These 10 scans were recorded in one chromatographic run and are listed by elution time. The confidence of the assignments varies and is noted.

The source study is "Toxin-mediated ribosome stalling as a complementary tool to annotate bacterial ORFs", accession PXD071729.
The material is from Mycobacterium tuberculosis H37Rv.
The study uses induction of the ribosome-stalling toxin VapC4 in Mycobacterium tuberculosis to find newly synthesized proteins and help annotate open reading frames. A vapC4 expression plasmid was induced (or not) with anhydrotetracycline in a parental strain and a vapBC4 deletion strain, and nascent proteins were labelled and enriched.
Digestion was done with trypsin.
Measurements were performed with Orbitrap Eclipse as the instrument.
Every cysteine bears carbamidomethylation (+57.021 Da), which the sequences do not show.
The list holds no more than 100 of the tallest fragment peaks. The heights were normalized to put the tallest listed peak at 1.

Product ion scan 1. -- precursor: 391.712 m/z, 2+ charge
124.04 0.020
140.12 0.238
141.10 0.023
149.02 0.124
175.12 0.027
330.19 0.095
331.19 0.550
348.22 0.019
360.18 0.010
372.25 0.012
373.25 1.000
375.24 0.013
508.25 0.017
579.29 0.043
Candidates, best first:
1. AGDLPPGR - low, 60%
2. anything else - low, 40%
Measured neutral mass: 781.409 Da
Peaks accounted for: 175.12 [y1+]

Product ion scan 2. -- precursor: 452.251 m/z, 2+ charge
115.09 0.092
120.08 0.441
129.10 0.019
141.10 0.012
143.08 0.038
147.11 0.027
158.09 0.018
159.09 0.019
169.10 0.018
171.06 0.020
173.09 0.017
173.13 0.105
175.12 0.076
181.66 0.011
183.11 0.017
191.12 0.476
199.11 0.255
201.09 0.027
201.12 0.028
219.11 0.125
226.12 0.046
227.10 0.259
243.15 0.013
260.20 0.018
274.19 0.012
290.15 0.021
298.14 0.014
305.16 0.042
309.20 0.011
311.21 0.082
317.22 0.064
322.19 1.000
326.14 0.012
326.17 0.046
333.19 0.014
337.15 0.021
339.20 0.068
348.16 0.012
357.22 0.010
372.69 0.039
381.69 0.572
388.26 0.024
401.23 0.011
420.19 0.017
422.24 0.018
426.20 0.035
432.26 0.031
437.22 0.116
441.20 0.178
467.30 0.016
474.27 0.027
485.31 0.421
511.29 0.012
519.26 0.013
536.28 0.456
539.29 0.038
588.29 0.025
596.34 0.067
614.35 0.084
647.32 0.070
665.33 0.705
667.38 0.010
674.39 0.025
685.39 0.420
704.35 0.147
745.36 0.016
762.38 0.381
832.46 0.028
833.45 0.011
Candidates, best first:
1. AFAEPAGIK - high, 99%
Share of listed intensity explained: 31%
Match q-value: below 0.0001
Protein match: Isocitrate dehydrogenase [NADP] 2 (icd-2, O53611)
Measured neutral mass: 902.487 Da
Peaks accounted for: 147.11 [y1+] | 260.20 [y2+] | 317.22 [y3+] | 388.26 [y4+] | 485.31 [y5+] | 614.35 [y6+] | 685.39 [y7+] | 832.46 [y8+] | 219.11 [b2+] | 290.15 [b3+] | 129.10 [y1-H2O+] | 596.34 [y6-H2O+] | 667.38 [y7-H2O+] | 191.12 [a2+] | 226.12 [internal PAG] | 298.14 [internal AEP] | 339.20 [internal PAGI] | 348.16 [internal FAE] | 120.08 [imm(F)]
Probably co-isolated: AAPEVDFR (2+), giving 143.08 [b2+] | 175.12 [y1+] | 322.19 [y2+] | 437.22 [y3+] | 536.28 [y4+] | 665.33 [y5+] | 762.38 [y6+]

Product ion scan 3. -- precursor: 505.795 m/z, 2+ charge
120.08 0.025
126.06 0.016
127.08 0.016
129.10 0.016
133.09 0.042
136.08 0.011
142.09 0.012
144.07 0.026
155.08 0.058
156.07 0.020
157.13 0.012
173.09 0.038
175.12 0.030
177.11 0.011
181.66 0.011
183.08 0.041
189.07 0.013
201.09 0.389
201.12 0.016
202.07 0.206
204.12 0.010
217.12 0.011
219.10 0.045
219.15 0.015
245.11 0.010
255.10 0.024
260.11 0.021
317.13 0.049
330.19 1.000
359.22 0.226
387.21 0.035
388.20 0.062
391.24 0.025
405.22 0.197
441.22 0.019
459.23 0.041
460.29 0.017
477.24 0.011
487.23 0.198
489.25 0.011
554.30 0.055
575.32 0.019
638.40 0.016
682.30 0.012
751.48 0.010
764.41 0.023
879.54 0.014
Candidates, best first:
1. MGALAVHIAK - low, 50%
2. MGALALHVAK - low, 40%
The fragments do not clearly separate these candidates.
Measured neutral mass: 1009.575 Da
Peaks accounted for under the best match: 638.40 [y6+] | 751.48 [y7+] | 879.54 [y9+] | 189.07 [b2+] | 260.11 [b3+] | 129.10 [y1-H2O+] | 201.12 [y2-NH3+]

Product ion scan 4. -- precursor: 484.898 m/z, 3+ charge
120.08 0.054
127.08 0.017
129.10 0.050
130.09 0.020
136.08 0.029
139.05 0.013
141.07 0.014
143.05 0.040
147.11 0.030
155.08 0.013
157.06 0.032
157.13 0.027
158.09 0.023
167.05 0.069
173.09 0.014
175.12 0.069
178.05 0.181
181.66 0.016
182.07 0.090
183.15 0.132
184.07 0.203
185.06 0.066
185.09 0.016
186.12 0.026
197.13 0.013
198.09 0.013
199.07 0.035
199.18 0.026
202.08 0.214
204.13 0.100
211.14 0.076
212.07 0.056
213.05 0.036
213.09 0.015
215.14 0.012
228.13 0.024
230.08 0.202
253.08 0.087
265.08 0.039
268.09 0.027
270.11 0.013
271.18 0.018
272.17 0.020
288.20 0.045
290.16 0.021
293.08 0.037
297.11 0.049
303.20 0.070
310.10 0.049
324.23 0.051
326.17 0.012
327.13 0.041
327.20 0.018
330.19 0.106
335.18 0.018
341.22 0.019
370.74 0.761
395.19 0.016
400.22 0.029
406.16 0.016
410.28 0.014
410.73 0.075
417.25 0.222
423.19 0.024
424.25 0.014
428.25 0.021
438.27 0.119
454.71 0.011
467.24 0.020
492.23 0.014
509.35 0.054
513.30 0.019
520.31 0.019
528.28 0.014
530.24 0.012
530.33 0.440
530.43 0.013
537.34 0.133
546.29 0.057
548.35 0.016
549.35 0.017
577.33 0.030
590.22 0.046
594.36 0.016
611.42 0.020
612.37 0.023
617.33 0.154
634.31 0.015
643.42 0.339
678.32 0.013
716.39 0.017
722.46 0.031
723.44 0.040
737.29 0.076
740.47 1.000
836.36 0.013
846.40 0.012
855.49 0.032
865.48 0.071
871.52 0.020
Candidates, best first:
1. KACDDFVAEEIR - fairly high, 90%
Share of listed intensity explained: 12%
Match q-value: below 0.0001
Protein match: HTH-type transcriptional regulatory protein RaaS (raaS, O86312)
Measured neutral mass: 1451.672 Da
Peaks accounted for: 175.12 [y1+] | 288.20 [y2+] | 417.25 [y3+] | 546.29 [y4+] | 617.33 [y5+] | 716.39 [y6+] | 590.22 [b5+] | 737.29 [b6+] | 836.36 [b7+] | 158.09 [y1-NH3+] | 271.18 [y2-NH3+] | 400.22 [y3-NH3+] | 528.28 [y4-H2O+] | 120.08 [imm(F)]
Probably co-isolated: NDPLLNVGK (2+), giving 147.11 [y1+] | 204.13 [y2+] | 230.08 [b2+] | 303.20 [y3+] | 327.13 [b3+] | 530.33 [y5+] | 643.42 [y6+] | 740.47 [y7+] | 855.49 [y8+]

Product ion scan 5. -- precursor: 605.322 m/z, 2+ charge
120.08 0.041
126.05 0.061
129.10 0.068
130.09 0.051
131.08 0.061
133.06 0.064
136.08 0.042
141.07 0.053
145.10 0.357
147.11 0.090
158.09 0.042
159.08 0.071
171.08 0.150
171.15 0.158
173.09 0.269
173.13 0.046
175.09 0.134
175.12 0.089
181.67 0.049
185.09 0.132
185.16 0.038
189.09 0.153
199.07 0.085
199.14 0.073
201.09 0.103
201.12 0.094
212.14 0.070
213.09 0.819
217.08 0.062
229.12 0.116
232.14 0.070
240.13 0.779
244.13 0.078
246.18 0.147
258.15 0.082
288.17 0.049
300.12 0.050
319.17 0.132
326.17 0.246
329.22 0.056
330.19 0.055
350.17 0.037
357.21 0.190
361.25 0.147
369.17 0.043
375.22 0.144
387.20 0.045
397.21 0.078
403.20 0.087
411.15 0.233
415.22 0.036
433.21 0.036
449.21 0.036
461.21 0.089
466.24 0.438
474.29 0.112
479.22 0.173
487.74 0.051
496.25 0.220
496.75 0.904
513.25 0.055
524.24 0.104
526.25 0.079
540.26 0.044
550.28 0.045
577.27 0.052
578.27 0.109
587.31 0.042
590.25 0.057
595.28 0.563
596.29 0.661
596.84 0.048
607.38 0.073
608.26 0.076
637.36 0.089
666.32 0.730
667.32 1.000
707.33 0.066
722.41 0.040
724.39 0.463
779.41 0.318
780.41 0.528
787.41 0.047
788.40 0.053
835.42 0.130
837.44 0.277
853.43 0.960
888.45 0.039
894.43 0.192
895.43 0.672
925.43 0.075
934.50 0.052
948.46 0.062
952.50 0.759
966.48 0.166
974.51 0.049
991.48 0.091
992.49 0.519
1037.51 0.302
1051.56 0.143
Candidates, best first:
1. GTVVESYVEVK - high, 99%
Share of listed intensity explained: 26%
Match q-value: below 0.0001
Protein match: Toxin Rv0910 (Rv0910, P9WJ05)
Measured neutral mass: 1208.629 Da
Peaks accounted for: 147.11 [y1+] | 246.18 [y2+] | 375.22 [y3+] | 474.29 [y4+] | 637.36 [y5+] | 724.39 [y6+] | 853.43 [y7+] | 952.50 [y8+] | 1051.56 [y9+] | 159.08 [b2+] | 258.15 [b3+] | 357.21 [b4+] | 835.42 [b8+] | 129.10 [y1-H2O+] | 130.09 [y1-NH3+] | 934.50 [y8-H2O+] | 141.07 [b2-H2O+] | 240.13 [b3-H2O+] | 131.08 [a2+] | 329.22 [a4+] | 350.17 [internal SYV] | 415.22 [internal VVES] | 479.22 [internal VESY] | 136.08 [imm(Y)]
Probably co-isolated: ESPDLAEFSGR (2+), giving 175.12 [y1+] | 217.08 [b2+] | 232.14 [y2+] | 319.17 [y3+] | 466.24 [y4+] | 595.28 [y5+] | 666.32 [y6+] | 779.41 [y7+] | 894.43 [y8+] | 991.48 [y9+]

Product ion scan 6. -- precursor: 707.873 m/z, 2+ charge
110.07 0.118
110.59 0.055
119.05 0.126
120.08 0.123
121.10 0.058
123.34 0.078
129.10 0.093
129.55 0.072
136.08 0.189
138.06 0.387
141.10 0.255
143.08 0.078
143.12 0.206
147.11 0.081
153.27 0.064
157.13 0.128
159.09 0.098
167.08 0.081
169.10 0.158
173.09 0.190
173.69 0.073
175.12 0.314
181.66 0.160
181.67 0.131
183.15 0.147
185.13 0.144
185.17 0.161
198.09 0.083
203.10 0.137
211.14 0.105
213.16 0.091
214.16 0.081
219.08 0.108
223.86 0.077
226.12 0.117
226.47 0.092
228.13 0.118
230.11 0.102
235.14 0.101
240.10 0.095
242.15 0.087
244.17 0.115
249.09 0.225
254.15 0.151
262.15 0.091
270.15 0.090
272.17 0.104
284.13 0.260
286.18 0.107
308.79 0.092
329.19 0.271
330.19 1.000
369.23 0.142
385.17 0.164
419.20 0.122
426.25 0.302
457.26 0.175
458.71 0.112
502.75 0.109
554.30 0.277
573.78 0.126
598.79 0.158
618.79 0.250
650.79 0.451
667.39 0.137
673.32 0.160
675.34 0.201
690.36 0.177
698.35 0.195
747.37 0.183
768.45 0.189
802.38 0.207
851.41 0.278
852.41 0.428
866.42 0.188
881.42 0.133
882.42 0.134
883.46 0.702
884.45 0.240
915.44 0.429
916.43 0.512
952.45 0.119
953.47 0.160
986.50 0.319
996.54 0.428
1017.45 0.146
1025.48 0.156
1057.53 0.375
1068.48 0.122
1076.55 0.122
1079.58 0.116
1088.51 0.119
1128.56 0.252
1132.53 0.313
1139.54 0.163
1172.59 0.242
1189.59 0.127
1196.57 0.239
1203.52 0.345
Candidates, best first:
1. GITM(+15.99)IDTIQGPPR - high, 99%
Share of listed intensity explained: 19%
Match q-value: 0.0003
Protein match: 2-oxoadipate dioxygenase/decarboxylase (Rv3292, P9WL01)
Measured neutral mass: 1413.731 Da
Peaks accounted for: 175.12 [y1+] | 272.17 [y2+] | 369.23 [y3+] | 426.25 [y4+] | 554.30 [y5+] | 667.39 [y6+] | 768.45 [y7+] | 883.46 [y8+] | 996.54 [y9+] | 419.20 [b4+] | 866.42 [y8-NH3+] | 254.15 [b3-H2O+] | 1079.58 [b11-CH4SO+] | 143.12 [a2+] | 244.17 [a3+]
Probably co-isolated: TALAAALETQDGPR (2+), giving 173.09 [b2+] | 286.18 [b3+] | 329.19 [y3+] | 1057.53 [y10+] | 1128.56 [y11+]

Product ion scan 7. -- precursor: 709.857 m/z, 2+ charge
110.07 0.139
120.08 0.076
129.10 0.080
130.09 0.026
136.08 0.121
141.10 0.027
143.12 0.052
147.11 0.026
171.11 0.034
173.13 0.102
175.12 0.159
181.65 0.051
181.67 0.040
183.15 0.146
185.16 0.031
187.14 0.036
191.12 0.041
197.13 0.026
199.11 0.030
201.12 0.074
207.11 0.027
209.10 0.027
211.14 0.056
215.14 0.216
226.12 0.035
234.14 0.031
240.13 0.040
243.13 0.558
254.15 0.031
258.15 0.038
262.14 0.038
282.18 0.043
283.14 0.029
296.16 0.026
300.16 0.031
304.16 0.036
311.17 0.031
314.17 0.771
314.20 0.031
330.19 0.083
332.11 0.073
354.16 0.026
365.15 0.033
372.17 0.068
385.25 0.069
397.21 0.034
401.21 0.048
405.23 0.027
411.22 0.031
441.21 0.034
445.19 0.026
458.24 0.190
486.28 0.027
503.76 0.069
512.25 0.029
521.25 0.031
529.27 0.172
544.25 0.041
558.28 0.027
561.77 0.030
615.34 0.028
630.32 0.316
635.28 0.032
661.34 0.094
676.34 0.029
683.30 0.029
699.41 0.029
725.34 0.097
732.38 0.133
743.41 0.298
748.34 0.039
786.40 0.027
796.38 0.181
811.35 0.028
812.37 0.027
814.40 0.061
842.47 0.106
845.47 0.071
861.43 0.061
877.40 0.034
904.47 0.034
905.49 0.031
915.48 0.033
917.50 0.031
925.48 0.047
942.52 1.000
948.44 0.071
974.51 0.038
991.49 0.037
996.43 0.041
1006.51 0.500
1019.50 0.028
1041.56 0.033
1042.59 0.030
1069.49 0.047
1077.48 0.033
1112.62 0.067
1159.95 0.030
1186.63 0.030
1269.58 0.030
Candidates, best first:
1. TDDILLIDTDER - fairly high, 90%
Share of listed intensity explained: 5%
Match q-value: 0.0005
Protein match: Probable enoyl-CoA hydratase EchA16 (Enoyl hydrase) (Unsaturated acyl-CoA hydratase) (Crotonase) (echA16, I6YEH6)
Measured neutral mass: 1417.699 Da
Peaks accounted for: 175.12 [y1+] | 304.16 [y2+] | 748.34 [y6+] | 861.43 [y7+] | 974.51 [y8+] | 332.11 [b3+] | 445.19 [b4+] | 558.28 [b5+]
Probably co-isolated: EKEAADGIEGSVTVLTAGPER (3+), giving 258.15 [b2+] | 401.21 [y3+] | 458.24 [y4+] | 529.27 [y5+] | 630.32 [y6+] | 743.41 [y7+] | 842.47 [y8+] | 1042.59 [y10+]

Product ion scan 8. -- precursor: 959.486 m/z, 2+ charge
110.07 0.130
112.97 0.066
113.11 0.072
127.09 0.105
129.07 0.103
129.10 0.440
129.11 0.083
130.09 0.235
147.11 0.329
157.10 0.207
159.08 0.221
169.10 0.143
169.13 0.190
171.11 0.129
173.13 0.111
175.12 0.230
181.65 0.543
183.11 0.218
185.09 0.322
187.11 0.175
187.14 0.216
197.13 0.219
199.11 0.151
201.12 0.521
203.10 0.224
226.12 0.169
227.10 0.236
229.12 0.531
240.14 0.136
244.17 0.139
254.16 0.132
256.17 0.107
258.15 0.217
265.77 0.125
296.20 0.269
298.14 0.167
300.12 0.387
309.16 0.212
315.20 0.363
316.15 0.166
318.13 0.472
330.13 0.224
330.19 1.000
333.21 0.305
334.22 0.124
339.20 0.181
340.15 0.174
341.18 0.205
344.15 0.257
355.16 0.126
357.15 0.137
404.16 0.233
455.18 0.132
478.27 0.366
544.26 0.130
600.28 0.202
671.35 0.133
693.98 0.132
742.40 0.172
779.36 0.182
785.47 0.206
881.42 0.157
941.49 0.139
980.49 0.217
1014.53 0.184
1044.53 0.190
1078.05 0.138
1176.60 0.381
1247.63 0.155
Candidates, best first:
1. VEIDDVAPVVSCGVYPAK - fairly high, 90%
Share of listed intensity explained: 32%
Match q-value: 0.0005
Protein match: Alpha-1,4-glucan:maltose-1-phosphate maltosyltransferase (glgE, P9WQ17)
Measured neutral mass: 1916.957 Da
Peaks accounted for: 147.11 [y1+] | 315.20 [y3+] | 478.27 [y4+] | 881.42 [y8+] | 980.49 [y9+] | 1176.60 [y11+] | 1247.63 [y12+] | 229.12 [b2+] | 129.10 [y1-H2O+] | 130.09 [y1-NH3+] | 201.12 [a2+] | 296.20 [internal PVV] | 330.13 [internal DDV] | 344.15 [internal IDD] | 404.16 [internal VSCG] | 600.28 [internal PVVSCG]

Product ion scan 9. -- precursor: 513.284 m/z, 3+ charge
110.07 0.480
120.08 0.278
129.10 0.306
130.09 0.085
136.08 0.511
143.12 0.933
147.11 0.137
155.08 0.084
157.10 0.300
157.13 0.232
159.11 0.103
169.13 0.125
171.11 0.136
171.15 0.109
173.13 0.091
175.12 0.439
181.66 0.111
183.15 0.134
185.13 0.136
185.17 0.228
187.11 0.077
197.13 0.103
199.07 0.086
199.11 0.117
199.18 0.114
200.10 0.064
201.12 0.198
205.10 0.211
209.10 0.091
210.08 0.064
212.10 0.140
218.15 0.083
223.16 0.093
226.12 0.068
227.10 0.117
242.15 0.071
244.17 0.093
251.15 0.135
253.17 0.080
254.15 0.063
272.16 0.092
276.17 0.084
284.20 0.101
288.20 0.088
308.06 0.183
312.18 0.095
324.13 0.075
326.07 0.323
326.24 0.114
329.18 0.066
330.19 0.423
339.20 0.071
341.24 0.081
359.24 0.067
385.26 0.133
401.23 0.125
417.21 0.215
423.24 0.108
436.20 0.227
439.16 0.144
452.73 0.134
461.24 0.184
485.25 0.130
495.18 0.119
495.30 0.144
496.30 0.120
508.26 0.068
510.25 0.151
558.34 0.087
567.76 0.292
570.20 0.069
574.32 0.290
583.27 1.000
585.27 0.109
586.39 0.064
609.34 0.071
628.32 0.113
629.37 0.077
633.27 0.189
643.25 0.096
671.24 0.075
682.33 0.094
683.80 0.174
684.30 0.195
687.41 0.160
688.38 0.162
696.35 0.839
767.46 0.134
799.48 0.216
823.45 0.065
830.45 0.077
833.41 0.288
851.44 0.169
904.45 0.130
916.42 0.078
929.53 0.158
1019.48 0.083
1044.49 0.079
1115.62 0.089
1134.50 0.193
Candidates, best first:
1. ATIHPPAYLLDQAK - high, 99%
Share of listed intensity explained: 21%
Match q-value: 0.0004
Protein match: Putative cytochrome P450 136 (cyp136, P9WPM7)
Measured neutral mass: 1536.830 Da
Peaks accounted for: 147.11 [y1+] | 218.15 [y2+] | 461.24 [y4+] | 574.32 [y5+] | 687.41 [y6+] | 1115.62 [y10+] | 423.24 [b4+] | 688.38 [b7+] | 851.44 [b8+] | 129.10 [y1-H2O+] | 130.09 [y1-NH3+] | 201.12 [y2-NH3+] | 329.18 [y3-NH3+] | 155.08 [b2-H2O+] | 833.41 [b8-H2O+] | 823.45 [a8+] | 110.07 [imm(H)] | 136.08 [imm(Y)]
Probably co-isolated: GLTMDDAHIFCTR (3+), giving 171.11 [b2+] | 175.12 [y1+] | 272.16 [b3+] | 276.17 [y2+] | 436.20 [y3+] | 583.27 [y4+] | 696.35 [y5+] | 904.45 [y7+] | 1019.48 [y8+] | 1134.50 [y9+]

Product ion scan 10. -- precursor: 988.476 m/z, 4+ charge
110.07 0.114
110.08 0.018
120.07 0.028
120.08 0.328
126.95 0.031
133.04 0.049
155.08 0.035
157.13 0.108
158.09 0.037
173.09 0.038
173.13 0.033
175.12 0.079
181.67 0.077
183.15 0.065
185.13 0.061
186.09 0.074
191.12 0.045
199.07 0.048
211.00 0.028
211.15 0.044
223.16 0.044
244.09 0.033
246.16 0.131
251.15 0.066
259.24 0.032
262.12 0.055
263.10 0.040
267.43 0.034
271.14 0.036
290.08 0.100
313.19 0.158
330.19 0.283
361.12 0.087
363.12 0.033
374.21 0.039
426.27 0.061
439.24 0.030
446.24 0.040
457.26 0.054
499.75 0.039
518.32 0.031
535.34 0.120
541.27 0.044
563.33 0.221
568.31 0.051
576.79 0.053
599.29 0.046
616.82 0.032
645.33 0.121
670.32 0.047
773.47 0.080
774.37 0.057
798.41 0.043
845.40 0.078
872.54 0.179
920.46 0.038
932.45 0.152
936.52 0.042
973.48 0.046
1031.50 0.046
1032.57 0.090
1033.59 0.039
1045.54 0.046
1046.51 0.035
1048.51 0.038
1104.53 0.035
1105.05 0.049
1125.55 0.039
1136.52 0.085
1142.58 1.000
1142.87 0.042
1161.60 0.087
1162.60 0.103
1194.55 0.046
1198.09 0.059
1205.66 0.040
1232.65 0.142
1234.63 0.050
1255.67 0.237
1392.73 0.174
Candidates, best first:
1. AIQLHPLVCEAFNADFDGDQM(+15.99)AVHLPLSAEAQAEAR - high, 99%
Share of listed intensity explained: 71%
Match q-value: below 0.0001
Protein match: DNA-directed RNA polymerase subunit beta' (rpoC, P9WGY7)
Measured neutral mass: 3949.875 Da
Peaks accounted for: 175.12 [y1+] | 246.16 [y2+] | 446.24 [y4+] | 645.33 [y6+] | 774.37 [y7+] | 845.40 [y8+] | 932.45 [y9+] | 1045.54 [y10+] | 1142.58 [y11+] | 1255.67 [y12+] | 1392.73 [y13+] | 185.13 [b2+] | 313.19 [b3+] | 426.27 [b4+] | 563.33 [b5+] | 773.47 [b7+] | 872.54 [b8+] | 1032.57 [b9+] | 1161.60 [b10+] | 1232.65 [b11+] | 158.09 [y1-NH3+] | 1125.55 [y11-NH3+] | 157.13 [a2+] | 535.34 [a5+] | 183.15 [internal PL-CO] | 186.09 [internal NA] | 211.15 [internal PL] | 223.16 [internal LH-CO] | 244.09 [internal DQ] | 251.15 [internal LH] | 262.12 [internal FN] | 263.10 [internal DF] | 271.14 [internal AQA] | 290.08 [internal CE] | 361.12 [internal CEA] | 670.32 [internal PLVCEA] | 110.07 [imm(H)] | 120.08 [imm(F)] | 133.04 [imm(C(cam))] | 1162.60 [b10+ isotope]